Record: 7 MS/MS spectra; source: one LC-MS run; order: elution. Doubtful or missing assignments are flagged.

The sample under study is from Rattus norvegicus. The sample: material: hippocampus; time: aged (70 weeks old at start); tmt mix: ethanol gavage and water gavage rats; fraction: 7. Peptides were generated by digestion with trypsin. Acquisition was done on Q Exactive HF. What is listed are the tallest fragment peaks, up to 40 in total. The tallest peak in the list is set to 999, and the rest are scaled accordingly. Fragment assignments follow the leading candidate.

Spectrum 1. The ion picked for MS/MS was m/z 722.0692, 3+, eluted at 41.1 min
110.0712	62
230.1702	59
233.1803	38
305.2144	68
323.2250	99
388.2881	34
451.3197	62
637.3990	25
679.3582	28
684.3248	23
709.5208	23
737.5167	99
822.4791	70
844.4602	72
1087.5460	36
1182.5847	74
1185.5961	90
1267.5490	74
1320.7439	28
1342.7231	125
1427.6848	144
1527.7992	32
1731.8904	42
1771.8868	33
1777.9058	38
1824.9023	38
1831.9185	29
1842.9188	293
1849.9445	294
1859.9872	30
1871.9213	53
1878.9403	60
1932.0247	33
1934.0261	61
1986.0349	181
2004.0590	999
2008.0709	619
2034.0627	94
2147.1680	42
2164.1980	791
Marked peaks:
* 451.3197 = y1+
* 637.3990 = y2+
* 822.4791 = y4+
* 1087.5460 = y7+
* 1427.6848 = y10+
* 737.5167 = b1+
* 1342.7231 = b7+
* 1527.7992 = b9+
* 709.5208 = a1+
* 2164.1980 = parent+
* 305.2144 = whole tag
Peptide candidates:
- [+304.2071]-K[+304.2071]PNEGADGQWK[+304.2071] with a sodium ion in place of a proton (+21.982 Da); the site is not settled | low, 40%
Measured neutral mass: 2163.186 Da

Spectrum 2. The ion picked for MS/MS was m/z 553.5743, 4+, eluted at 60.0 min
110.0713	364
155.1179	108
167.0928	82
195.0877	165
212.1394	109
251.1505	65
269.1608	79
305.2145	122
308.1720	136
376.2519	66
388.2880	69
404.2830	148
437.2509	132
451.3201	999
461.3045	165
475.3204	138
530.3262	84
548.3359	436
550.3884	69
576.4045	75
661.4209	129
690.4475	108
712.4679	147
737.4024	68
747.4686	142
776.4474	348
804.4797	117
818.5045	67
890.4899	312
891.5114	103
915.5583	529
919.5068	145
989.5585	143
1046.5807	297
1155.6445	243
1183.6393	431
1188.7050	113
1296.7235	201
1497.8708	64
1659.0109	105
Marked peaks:
* 451.3201 = y1+
* 550.3884 = y2+
* 690.4475 = y4+
* 747.4686 = y5+
* 818.5045 = y6+
* 915.5583 = y7+
* 404.2830 = b1+
* 461.3045 = b2+
* 548.3359 = b3+
* 661.4209 = b4+
* 776.4474 = b5+
* 890.4899 = b6+
* 989.5585 = b7+
* 1046.5807 = b8+
* 1183.6393 = b9+
* 1296.7235 = b10+
* 530.3262 = b3-H2O+
* 1155.6445 = a9+
* 167.0928 = internal GH-CO
* 195.0877 = internal GH
* 251.1505 = internal HL
* 308.1720 = internal GHL
* 110.0713 = immonium H
* 305.2145 = whole tag
Peptide candidates:
- [+304.2071]-VGSLDNVGHLPAGGT[-18.0106]VK[+304.2071] | high, 85%
Explained intensity: 78% | Bonds covered: 15 of 16 | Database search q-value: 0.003 | Protein match: Microtubule-associated protein 4 (Map4, Q5M7W5) | Measured neutral mass: 2210.268 Da | Residues the ladder does not order: G14-T15

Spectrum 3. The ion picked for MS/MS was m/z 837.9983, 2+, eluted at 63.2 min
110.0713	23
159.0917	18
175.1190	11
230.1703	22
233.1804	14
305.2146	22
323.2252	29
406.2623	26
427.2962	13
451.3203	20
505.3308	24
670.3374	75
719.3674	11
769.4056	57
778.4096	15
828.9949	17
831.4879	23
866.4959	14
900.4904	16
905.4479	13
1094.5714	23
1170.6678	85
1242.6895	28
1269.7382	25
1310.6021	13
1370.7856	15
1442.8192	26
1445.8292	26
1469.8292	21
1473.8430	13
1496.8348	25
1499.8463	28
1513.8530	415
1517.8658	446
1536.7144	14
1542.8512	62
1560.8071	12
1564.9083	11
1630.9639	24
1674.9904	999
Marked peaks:
* 451.3203 = y1+
* 1170.6678 = y8+
* 1269.7382 = y9+
* 406.2623 = b1+
* 505.3308 = b2+
* 866.4959 = b5+
* 828.9949 = parent-H2O++
* 1674.9904 = parent+
* 305.2146 = whole tag
Peptide candidates:
- [+304.2071]-TVPIEAVTSK[+304.2071] and a sodium ion in place of a proton (+21.982 Da), position not fixed by the fragments | low, 40%
Measured neutral mass: 1673.982 Da

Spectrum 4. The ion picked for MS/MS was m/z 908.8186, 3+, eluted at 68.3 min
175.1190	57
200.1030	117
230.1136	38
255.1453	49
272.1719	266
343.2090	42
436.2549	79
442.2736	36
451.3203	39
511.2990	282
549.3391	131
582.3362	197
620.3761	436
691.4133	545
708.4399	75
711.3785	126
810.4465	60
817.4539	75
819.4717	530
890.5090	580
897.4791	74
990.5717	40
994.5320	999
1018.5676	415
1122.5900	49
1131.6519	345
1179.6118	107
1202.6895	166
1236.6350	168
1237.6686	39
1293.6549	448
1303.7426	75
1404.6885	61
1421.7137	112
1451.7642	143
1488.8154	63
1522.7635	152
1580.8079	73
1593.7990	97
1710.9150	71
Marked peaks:
* 175.1190 = y1+
* 272.1719 = y2+
* 343.2090 = y3+
* 511.2990 = y5+
* 582.3362 = y6+
* 711.3785 = y7+
* 810.4465 = y8+
* 897.4791 = y9+
* 994.5320 = y10+
* 1122.5900 = y11+
* 1179.6118 = y12+
* 1236.6350 = y13+
* 1293.6549 = y14+
* 1421.7137 = y15+
* 1522.7635 = y16+
* 1593.7990 = y17+
* 436.2549 = b1+
* 549.3391 = b2+
* 620.3761 = b3+
* 691.4133 = b4+
* 819.4717 = b5+
* 890.5090 = b6+
* 1018.5676 = b7+
* 1131.6519 = b8+
* 1202.6895 = b9+
* 1303.7426 = b10+
* 1488.8154 = b12+
* 255.1453 = y2-NH3+
* 1404.6885 = y15-NH3+
* 990.5717 = a7+
* 200.1030 = internal AQ
* 230.1136 = internal TQ
Peptide candidates:
- [+304.2071]-MLAAQAQLATQGGGQPSVEAPAAPR | very high, 99%
Explained intensity: 93% | Bonds covered: 23 of 24 | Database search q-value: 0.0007 | Protein match: Mitochondrial glutamate carrier 1 (Slc25a22, A0A0G2K5L2) | Measured neutral mass: 2723.434 Da | Residues the ladder does not order: P21-A22

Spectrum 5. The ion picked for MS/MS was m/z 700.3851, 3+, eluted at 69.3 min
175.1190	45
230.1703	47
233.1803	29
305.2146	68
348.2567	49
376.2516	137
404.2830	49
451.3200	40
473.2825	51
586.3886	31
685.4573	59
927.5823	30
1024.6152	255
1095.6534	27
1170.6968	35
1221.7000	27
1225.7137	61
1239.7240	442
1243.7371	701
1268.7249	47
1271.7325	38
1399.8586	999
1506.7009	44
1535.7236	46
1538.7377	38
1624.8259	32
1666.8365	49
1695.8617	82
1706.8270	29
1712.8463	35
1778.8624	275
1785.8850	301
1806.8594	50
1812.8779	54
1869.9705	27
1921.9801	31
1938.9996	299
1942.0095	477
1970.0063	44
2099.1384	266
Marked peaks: none
Peptide candidates: unidentified
Measured neutral mass: 2098.133 Da

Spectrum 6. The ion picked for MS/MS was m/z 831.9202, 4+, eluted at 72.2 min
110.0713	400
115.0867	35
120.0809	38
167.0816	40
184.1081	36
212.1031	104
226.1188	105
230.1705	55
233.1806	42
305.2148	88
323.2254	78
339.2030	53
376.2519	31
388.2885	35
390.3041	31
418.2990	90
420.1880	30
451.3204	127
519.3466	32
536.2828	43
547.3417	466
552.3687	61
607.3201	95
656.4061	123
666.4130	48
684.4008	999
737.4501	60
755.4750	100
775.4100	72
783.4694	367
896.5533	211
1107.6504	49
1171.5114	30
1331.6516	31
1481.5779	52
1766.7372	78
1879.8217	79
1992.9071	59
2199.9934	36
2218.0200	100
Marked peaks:
* 451.3204 = y1+
* 552.3687 = y2+
* 666.4130 = y3+
* 737.4501 = y4+
* 1766.7372 = y12+
* 1879.8217 = y13+
* 1992.9071 = y14+
* 2218.0200 = y16+
* 418.2990 = b1+
* 547.3417 = b2+
* 684.4008 = b3+
* 783.4694 = b4+
* 896.5533 = b5+
* 1107.6504 = b7+
* 2199.9934 = y16-H2O+
* 390.3041 = a1+
* 519.3466 = a2+
* 656.4061 = a3+
* 755.4750 = a4+
* 184.1081 = internal PN-CO
* 212.1031 = internal PN
* 226.1188 = internal PQ
* 339.2030 = internal PQL
* 110.0713 = immonium H
* 305.2148 = whole tag
Peptide candidates:
- [+304.2071]-LEHVLPNPQLLC[+57.0215]C[+57.0215]DNTQNDANTK[+304.2071] + a sodium ion in place of a proton (+21.982 Da) (site open) | high, 90%
Measured neutral mass: 3323.652 Da

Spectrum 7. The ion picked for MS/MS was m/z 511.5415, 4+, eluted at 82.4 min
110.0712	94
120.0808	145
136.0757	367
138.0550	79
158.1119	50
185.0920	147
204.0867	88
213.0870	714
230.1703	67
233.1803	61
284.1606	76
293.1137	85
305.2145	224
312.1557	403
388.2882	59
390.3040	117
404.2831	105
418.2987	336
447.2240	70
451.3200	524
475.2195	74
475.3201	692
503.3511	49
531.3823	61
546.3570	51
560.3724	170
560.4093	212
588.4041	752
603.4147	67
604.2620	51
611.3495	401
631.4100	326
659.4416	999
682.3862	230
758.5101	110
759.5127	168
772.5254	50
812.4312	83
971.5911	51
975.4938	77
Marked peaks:
* 451.3200 = y1+
* 611.3495 = y2+
* 682.3862 = y3+
* 418.2987 = b1+
* 475.3201 = b2+
* 588.4041 = b3+
* 659.4416 = b4+
* 758.5101 = b5+
* 390.3040 = a1+
* 560.4093 = a3+
* 185.0920 = internal PD-CO
* 213.0870 = internal PD
* 293.1137 = internal YE
* 312.1557 = internal VPD
* 475.2195 = internal PDVY
* 604.2620 = internal PDVYE
* 136.0757 = immonium Y
* 305.2145 = whole tag
Peptide candidates:
- [+304.2071]-IGIAVPDVYEAC[+57.0215]K[+304.2071] | very high, 99%
Explained intensity: 76% | Bonds covered: 8 of 12 | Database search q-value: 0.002 | Protein match: Lactoylglutathione lyase (Glo1, Q6P7Q4) | Measured neutral mass: 2042.137 Da | Cleavage: one end was not made by the enzyme | Residues the ladder does not order: P6-E10